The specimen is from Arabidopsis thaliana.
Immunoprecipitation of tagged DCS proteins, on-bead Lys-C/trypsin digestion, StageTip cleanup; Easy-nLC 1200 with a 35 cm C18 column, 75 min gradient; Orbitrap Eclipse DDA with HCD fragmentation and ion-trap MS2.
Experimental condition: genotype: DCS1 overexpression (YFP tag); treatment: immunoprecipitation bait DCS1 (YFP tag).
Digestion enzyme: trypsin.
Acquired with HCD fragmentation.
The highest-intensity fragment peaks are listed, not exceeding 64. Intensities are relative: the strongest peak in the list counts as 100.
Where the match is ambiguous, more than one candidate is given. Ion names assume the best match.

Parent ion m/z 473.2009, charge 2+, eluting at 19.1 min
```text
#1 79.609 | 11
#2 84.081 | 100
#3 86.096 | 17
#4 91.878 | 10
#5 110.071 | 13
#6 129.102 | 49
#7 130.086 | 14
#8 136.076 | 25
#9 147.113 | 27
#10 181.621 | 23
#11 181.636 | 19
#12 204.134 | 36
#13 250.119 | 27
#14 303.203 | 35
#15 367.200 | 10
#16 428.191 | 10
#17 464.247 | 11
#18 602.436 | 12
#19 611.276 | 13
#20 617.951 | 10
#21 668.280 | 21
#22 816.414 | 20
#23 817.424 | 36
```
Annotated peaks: {"y1": 147.113, "y2": 204.134, "y3": 367.200, "y5": 611.276, "y6": 668.280, "y1-H2O": 129.102, "y1-NH3": 130.086, "a2": 250.119, "K-NH3 immonium": 84.081, "Y immonium": 136.076}
Match: NYGEDYGK
P(correct): 99%
Other possibilities: none found
Mods: none
Precursor mass error: -0.3 ppm
Matched intensity: 59%
Cleavages seen: 5 of 7
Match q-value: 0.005
Source protein: Large ribosomal subunit protein eL14z (RPL14A, Q9SIM4)
Position in protein: 16-23
Termini: one end was not made by the enzyme
Order taken from the database: N1-Y2, E4-D5